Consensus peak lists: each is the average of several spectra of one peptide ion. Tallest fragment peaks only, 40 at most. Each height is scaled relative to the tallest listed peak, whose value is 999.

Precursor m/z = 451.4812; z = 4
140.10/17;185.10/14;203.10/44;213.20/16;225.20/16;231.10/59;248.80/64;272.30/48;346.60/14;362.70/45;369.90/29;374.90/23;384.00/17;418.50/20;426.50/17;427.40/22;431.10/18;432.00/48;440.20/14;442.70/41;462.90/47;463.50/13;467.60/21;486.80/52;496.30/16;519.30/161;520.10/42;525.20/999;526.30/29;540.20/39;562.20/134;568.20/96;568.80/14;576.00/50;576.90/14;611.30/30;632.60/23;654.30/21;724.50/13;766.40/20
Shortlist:
- TEDGHLLIAELDSHPR (99%)
Chemical formula: C77H123N23O27; Theoretical neutral mass: 1801.8959 Da; Intensity explained: 78%; Cleavages seen: 11 of 15; Stretches of unproven order: D3-H5, S13-H14, P15-R16
Fragment ions: 525.20 is y14+++ | 519.30 is y9++ | 562.20 is y15-H2O+++ | 568.20 is y15+++ | 248.80 is y4++ | 231.10 is b2 | 576.00 is y10++ | 272.30 is y2 | 462.90 is y8++ | 362.70 is y6++ | 203.10 is a2 | 540.20 is b5 | 611.30 is y5 | 632.60 is y11++ | 427.40 is y7++ | 654.30 is b12++

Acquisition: The specimen is from Gallus gallus. Peptides were fragmented with CID. Fragment masses are of low resolution, good to about 0.5 m/z.